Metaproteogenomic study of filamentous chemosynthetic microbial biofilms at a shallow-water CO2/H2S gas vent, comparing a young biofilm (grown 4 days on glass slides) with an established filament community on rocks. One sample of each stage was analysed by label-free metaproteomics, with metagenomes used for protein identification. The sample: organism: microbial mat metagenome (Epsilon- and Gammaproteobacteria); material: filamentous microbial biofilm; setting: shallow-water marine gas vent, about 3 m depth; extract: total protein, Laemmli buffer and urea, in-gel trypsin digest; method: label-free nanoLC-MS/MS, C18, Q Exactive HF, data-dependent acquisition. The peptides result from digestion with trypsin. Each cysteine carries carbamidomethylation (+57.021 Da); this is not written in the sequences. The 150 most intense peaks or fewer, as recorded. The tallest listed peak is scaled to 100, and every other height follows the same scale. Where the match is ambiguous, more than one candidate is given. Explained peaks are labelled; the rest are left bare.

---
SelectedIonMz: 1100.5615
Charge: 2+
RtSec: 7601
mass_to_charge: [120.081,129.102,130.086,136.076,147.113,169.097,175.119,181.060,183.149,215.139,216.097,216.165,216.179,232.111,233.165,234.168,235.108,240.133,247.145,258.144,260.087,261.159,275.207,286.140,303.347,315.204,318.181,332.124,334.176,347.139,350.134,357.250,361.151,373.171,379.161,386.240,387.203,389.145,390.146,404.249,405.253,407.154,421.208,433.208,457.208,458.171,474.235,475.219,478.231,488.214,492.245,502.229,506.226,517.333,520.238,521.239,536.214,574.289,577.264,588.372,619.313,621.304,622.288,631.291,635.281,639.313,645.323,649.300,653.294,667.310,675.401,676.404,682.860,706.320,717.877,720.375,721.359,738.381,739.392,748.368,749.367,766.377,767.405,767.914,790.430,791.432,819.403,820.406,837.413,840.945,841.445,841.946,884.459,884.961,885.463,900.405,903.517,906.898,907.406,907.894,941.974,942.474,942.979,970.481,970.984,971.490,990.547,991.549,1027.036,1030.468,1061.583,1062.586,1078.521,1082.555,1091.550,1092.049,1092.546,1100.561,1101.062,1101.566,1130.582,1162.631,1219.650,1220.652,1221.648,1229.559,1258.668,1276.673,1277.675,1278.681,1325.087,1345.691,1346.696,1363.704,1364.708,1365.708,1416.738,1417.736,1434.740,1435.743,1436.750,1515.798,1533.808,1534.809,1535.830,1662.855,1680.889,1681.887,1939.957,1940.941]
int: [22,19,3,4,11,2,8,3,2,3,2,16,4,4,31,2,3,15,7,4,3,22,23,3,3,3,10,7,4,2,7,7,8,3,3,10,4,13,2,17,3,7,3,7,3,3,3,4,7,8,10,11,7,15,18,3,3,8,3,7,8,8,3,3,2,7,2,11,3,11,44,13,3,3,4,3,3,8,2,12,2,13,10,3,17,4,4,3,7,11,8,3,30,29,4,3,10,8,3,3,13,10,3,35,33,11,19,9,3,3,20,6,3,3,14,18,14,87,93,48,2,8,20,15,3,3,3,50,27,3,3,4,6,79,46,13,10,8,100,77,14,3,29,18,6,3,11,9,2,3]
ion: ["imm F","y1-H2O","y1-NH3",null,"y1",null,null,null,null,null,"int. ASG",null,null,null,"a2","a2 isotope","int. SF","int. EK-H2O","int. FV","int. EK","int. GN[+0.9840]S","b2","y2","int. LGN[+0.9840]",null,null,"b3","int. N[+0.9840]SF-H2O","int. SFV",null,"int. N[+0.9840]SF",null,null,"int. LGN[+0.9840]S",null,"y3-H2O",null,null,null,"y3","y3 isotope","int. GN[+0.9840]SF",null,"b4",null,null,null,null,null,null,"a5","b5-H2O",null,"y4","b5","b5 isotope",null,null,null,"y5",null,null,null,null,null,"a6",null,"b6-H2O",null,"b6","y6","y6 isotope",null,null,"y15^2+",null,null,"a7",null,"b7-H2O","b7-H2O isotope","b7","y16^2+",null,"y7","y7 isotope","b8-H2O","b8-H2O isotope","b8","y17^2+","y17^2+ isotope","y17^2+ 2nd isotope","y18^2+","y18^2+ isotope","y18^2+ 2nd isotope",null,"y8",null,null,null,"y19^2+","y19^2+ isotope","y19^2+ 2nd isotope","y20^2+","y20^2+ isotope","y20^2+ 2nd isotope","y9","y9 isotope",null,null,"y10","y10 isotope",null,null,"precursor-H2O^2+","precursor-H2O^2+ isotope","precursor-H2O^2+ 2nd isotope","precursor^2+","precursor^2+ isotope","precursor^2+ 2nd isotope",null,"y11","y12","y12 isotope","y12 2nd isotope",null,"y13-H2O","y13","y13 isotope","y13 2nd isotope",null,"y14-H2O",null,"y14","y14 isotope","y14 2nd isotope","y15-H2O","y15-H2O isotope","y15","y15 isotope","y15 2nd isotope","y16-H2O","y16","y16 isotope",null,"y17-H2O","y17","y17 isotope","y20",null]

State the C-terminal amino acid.
K = lysine.

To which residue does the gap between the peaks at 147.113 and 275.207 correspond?
Difference 128.094, in line with lysine (K) (residue mass 128.095).

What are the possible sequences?
1. FLGN[+0.9840]SFVASGGTASLDSAIEKK, very high, 99%

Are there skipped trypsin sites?
1 missed, following K21.

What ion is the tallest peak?
What appears at m/z 1434.740 is y15, namely the last 15 residues (ASGGTASLDSAIEKK), charge 1+.